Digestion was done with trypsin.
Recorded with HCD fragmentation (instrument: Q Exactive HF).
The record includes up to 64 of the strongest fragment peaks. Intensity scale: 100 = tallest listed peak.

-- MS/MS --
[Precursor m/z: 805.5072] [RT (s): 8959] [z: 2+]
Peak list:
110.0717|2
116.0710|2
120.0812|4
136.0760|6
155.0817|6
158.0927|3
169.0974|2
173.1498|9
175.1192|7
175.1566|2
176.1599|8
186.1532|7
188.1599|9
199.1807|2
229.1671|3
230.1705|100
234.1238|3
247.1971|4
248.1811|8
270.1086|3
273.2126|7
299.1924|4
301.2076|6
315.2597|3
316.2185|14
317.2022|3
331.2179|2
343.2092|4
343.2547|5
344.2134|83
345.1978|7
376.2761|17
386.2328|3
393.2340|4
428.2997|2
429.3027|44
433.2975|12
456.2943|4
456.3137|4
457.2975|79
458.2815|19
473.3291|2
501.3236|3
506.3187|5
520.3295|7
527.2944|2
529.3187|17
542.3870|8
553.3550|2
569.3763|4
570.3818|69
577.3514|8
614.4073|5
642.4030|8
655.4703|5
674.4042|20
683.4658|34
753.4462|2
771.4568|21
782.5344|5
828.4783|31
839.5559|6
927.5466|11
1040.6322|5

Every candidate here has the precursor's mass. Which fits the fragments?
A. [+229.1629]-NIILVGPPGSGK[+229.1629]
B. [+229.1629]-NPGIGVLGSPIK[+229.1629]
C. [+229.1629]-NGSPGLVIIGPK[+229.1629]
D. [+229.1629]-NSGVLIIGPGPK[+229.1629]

The answer is A, [+229.1629]-NIILVGPPGSGK[+229.1629]. Tally of matched b and y ions: 16 for A, 2 for B, 4 for C and 3 for D.

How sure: confident, 99%
Fragment matches: {"376.2761": "y1 +K[+229.1629]", "433.2975": "y2 +G", "520.3295": "y3 +S", "577.3514": "y4 +G", "674.4042": "y5 +P", "771.4568": "y6 +P", "386.2328": "y6^2", "828.4783": "y7 +G", "927.5466": "y8 +V", "1040.6322": "y9 +L", "344.2134": "b1 +[+229.1629]-N", "457.2975": "b2 +I", "570.3818": "b3 +I", "683.4658": "b4 +L", "782.5344": "b5 +V", "839.5559": "b6 +G", "753.4462": "y6-H2O", "553.3550": "b3-NH3", "316.2185": "a1", "429.3027": "a2", "542.3870": "a3", "655.4703": "a4", "155.0817": "int(GP)", "230.1705": "whole tag"}